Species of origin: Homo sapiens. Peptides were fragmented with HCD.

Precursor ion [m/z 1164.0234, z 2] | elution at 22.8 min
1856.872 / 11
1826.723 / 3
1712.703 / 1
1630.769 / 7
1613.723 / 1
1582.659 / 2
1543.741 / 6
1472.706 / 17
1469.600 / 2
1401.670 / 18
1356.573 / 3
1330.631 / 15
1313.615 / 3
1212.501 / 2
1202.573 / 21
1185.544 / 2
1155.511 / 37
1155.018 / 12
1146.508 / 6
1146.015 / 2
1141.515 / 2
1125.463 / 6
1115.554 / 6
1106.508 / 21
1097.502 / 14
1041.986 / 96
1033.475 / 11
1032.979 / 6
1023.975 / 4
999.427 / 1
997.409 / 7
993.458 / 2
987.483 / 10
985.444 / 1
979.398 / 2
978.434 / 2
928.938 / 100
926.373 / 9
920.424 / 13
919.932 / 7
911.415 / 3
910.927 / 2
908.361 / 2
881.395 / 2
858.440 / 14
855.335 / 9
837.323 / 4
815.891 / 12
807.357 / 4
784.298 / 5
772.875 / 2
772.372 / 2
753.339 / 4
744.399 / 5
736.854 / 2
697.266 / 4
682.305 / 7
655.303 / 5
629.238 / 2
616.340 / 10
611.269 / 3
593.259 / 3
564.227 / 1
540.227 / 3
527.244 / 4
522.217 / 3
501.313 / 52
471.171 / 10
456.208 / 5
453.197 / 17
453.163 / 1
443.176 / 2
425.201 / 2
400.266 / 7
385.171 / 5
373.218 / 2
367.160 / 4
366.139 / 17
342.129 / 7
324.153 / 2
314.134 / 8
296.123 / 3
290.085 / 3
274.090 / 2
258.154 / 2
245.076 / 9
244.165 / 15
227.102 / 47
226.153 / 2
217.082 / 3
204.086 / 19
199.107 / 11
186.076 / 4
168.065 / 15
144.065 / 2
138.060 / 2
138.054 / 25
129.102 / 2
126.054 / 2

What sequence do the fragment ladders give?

The precursor at m/z 1164.0234, charge 2+, has a neutral mass of 2326.032 Da.

y ladder (C-terminus first), start = water + proton (19.018):
y2 244.165: +225.147 = a gap, perhaps K + P
y3 400.266: +156.101 = R
y4 501.313: +101.047 = T
y5 616.340: +115.027 = D
y6 744.399: +128.059 = Q
y7 858.440: +114.041 = N
y8 987.483: +129.043 = E
y10 1202.573: +215.090 = a gap, perhaps N + T, or Q + S
y11 1330.631: +128.058 = Q
y12 1401.670: +71.039 = A
y13 1472.706: +71.036 = A
y14 1543.741: +71.035 = A
y15 1630.769: +87.028 = S
y17 1856.872: +226.103 = a gap, perhaps E + P
Taking the last y ion from MH+ leaves 470.17 = an unresolved gap

b-ion ladder, read starting at the N-terminus, from a single proton (1.007):
b2 245.076: +244.069 = a gap, perhaps D + E, or M(+15.99) + P
b3 342.129: +97.053 = P
b4 471.171: +129.042 = E
b6 697.266: +226.095 = a gap, perhaps E + P
b7 784.298: +87.032 = S
b8 855.335: +71.037 = A
b9 926.373: +71.038 = A
b10 997.409: +71.036 = A
b11 1125.463: +128.054 = Q
b12 1212.501: +87.038 = S
b14 1469.600: +257.099 = a gap, perhaps A + W, or C(+57.02) + P, or E + Q
b? 1826.723: +357.123 = an unresolved gap

Joining the ladders at b 1212.501 and y 987.483: 128.06 = Q

Combined: [gap 244.069]PE[gap 226.095]SAAAQSQENQDTR[gap 225.147]. These steps give only the mass of each gap.

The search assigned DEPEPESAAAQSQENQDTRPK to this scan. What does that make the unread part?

Gap 244.069 -> DE (244.070)
Gap 226.095 -> PE (226.095)
Gap 225.147 -> PK (225.148)
Total: 2326.031 Da calculated, 2326.032 Da from the precursor.

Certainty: 0.99
Identified fragments: 129.10 = y1-H2O; 199.11 = internal EP-CO; 217.08 = a2; 226.15 = y2-H2O; 227.10 = internal EP; 244.17 = y2; 245.08 = b2; 258.15 = internal TR; 314.13 = a3; 324.15 = internal PEP; 342.13 = b3; 385.17 = internal PESA; 400.27 = y3; 443.18 = a4; 453.16 = b4-H2O; 453.20 = internal EPEP; 456.21 = internal PESAA; 471.17 = b4; 501.31 = y4; 527.24 = internal PESAAA; 540.23 = internal PEPES; 611.27 = internal PEPESA; 616.34 = y5; 697.27 = b6; 736.85 = y13^2+; 744.40 = y6; 772.37 = y14^2+; 772.88 = y14^2+ 13C; 784.30 = b7; 815.89 = y15^2+; 837.32 = b8-H2O; 855.34 = b8; 858.44 = y7; 908.36 = b9-H2O; 919.93 = y17-H2O^2+; 920.42 = y17-NH3^2+; 926.37 = b9; 928.94 = y17^2+; 979.40 = b10-H2O; 987.48 = y8; 993.46 = y18^2+; 997.41 = b10; 1032.98 = y19-H2O^2+; 1033.48 = y19-NH3^2+; 1041.99 = y19^2+; 1097.50 = y20-H2O^2+; 1106.51 = y20^2+; 1125.46 = b11; 1155.02 = precursor-H2O^2+; 1155.51 = precursor-NH3^2+; 1185.54 = y10-NH3; 1202.57 = y10; 1212.50 = b12; 1313.62 = y11-NH3; 1330.63 = y11; 1401.67 = y12; 1469.60 = b14; 1472.71 = y13; 1543.74 = y14; 1630.77 = y15; 1826.72 = b17; 1856.87 = y17